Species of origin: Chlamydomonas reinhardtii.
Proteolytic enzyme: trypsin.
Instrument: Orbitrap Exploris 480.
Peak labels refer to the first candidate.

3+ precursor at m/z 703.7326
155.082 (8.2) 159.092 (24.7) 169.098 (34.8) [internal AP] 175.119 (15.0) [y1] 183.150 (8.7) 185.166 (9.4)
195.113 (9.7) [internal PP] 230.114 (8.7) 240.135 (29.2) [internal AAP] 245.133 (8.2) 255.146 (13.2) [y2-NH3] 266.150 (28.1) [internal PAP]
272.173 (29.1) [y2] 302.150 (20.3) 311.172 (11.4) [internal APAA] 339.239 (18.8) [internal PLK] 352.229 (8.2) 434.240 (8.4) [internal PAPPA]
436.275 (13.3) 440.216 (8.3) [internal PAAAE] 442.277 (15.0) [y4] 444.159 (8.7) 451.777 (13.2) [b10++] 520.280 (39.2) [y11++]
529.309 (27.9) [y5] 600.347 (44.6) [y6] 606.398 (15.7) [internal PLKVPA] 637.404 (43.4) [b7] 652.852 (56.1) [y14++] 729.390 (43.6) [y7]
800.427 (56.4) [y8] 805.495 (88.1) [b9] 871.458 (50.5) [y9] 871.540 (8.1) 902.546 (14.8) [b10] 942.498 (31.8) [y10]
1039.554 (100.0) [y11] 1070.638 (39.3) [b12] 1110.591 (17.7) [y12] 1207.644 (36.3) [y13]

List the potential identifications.
GAAPLKVPAPPAPAAAEASGIPR
Probability correct: 99%